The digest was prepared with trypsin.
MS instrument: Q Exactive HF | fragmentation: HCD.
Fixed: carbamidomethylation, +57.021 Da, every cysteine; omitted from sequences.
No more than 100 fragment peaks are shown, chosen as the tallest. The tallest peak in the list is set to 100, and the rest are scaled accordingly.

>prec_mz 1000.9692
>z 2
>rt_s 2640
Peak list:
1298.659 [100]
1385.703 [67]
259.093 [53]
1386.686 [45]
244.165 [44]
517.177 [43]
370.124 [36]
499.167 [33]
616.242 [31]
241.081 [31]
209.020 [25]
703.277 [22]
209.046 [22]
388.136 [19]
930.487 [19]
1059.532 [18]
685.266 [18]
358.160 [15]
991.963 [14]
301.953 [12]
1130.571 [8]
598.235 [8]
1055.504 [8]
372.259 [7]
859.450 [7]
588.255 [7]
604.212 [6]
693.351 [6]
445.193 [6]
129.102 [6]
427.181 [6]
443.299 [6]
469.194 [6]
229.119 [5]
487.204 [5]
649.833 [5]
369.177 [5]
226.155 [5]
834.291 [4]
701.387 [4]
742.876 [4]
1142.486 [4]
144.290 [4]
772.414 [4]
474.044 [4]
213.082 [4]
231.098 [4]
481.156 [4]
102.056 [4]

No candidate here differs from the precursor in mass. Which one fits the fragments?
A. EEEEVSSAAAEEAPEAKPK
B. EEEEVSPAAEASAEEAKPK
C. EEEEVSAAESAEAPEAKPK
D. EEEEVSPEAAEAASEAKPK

B

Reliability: 99%
Ion assignments: a1+ at 102.056, y1-H2O+ at 129.102, y2-H2O+ at 226.155, internal EV at 229.119, a2+ at 231.098, b2-H2O+ at 241.081, y2+ at 244.165, b2+ at 259.093, internal EEV at 358.160, internal PAAE at 369.177, b3-H2O+ at 370.124, y3+ at 372.259, b3+ at 388.136, y4+ at 443.299, internal EEVS at 445.193, internal EEEV at 487.204, b4-H2O+ at 499.167, b4+ at 517.177, a5+ at 588.255, b5-H2O+ at 598.235, b5+ at 616.242, y13++ at 649.833, b6-H2O+ at 685.266, y14++ at 693.351, y6+ at 701.387, b6+ at 703.277, y15++ at 742.876, y7+ at 772.414, y8+ at 859.450, y9+ at 930.487, parent-H2O++ at 991.963, y10+ at 1059.532, y11+ at 1130.571, b11+ at 1142.486, y13+ at 1298.659, y14+ at 1385.703